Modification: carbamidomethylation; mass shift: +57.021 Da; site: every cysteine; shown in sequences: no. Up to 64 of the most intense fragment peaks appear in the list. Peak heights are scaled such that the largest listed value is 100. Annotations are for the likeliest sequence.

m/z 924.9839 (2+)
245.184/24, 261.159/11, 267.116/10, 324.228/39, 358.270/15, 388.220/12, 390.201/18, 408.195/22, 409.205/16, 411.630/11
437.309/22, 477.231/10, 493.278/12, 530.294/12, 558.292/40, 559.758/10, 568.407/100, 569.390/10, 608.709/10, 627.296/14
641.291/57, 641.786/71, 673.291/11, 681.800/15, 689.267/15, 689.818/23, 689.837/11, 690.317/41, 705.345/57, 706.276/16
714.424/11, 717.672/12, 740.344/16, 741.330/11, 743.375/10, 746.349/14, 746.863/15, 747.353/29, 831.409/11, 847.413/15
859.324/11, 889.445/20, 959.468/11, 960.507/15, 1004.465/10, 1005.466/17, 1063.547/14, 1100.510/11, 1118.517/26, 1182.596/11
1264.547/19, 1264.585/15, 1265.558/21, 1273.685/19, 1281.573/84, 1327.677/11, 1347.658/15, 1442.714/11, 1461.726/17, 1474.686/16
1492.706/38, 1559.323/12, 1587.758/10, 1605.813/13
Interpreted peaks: 245.184: y2; 358.270: y3; 568.407: y5; 1273.685: y11; 261.159: b2; 390.201: b3; 477.231: b4; 705.345: b6; 1004.465: b9; 1118.517: b10; 1281.573: b11; 558.292: b5-H2O; 1100.510: b10-H2O; 1264.547: b11-NH3; 1474.686: b13-NH3; 1587.758: b14-NH3; 324.228: internal PLL; 437.309: internal PLLL; 1265.558: b11-NH3 iso1
Proposed peptides: {"FLESVEGNQNYPLLLL": "confident, 99%"}
Mods: none
Error: -7.4 ppm
Matched intensity: 42%
Protein match: Exportin-2 (CSE1L, P55060)
Residues: 32-47
Observed mass: 1847.953 Da
Peptide ends: one end was not made by the enzyme

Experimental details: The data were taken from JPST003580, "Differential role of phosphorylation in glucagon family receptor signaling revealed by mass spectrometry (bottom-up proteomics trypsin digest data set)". The sample was obtained from Homo sapiens. Conditions of this sample: strain: FreeStyle 293-F; material: cells; treatment: vehicle (DMSO); time: 10 min. Proteolysis was carried out with trypsin.